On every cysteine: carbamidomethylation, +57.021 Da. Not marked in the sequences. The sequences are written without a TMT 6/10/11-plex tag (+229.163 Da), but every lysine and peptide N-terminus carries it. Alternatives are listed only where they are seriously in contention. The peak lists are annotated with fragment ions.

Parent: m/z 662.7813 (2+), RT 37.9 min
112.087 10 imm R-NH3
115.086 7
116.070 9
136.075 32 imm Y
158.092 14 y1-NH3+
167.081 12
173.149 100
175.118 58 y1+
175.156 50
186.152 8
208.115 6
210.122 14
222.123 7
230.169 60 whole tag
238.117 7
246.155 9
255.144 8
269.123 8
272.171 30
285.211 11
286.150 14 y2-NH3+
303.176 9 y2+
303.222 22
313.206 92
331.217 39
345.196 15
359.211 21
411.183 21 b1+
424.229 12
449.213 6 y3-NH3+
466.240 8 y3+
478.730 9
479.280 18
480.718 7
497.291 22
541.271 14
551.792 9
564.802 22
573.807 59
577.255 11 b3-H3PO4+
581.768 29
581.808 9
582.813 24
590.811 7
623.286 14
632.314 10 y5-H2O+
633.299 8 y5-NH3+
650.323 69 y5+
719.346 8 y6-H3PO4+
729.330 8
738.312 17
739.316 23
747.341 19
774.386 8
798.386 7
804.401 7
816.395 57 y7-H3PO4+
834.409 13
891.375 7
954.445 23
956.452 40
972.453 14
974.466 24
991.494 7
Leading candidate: T(+79.97)PS(+79.97)PSYQR
Confidence: 0.98
Chemical formula: C48[13C]4H84N13[15N]O22P2
Monoisotopic mass: 1323.5464 Da
Error: +1.2 ppm
Bond coverage: 5 of 7
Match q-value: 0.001
Taxon: Homo sapiens
Precursor neutral mass: 1323.548 Da

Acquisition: The biological material was derived from Homo sapiens. Recorded for this sample: material: biliary tract cancer cells; strain: KKU-100; time: 15 min; extract: Fe(III)-IMAC phosphopeptide enrichment. Protease used: trypsin. Spectra from Q Exactive.